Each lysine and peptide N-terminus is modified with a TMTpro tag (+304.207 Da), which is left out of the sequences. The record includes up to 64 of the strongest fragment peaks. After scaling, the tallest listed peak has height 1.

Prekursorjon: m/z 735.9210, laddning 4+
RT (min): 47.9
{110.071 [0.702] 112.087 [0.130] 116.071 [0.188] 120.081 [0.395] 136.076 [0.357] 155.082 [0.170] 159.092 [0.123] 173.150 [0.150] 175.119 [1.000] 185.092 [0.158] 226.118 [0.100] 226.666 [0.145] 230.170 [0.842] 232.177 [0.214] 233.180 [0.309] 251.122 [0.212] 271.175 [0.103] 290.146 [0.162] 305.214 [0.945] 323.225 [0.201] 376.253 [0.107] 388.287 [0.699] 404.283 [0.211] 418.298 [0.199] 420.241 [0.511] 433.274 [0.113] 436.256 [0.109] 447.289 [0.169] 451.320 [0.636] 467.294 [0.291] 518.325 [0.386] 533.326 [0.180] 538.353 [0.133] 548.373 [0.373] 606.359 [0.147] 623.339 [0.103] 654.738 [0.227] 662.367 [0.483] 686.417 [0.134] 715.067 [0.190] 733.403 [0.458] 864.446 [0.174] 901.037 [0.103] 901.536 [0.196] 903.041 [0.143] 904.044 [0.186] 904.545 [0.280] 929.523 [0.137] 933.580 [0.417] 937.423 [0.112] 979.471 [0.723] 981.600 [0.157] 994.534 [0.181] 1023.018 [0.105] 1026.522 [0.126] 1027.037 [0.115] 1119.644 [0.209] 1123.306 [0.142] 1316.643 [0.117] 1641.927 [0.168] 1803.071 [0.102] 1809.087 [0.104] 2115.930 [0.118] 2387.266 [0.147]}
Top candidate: DIEAMDPSILKGEPATGKR
P(correct): 99%
Elemental formula: C110[13C]21H221N27[15N]6O39S
Theoretical neutral mass: 2939.6572 Da
Precursor mass error: -0.8 ppm
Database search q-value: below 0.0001
Species: Homo sapiens
Order taken from the database: P7-K11, G12-E13, P14-K18
Interpreted peaks:
- 112.087: imm(R-NH3)
- 175.119: y1
- 305.214: cleaved tag
- 420.241: b1
- 467.294: y6++
- 533.326: b2
- 654.738: y13+++
- 662.367: b3
- 733.403: b4
- 864.446: b5
- 933.580: y6
- 979.471: b6
- 981.600: y13++
- 1119.644: y8

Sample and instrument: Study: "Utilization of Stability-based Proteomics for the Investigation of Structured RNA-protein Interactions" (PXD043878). Biological source: Homo sapiens. The proteins underwent trypsin digestion. Fragmentation was carried out by HCD, with Orbitrap Exploris 480 as the instrument.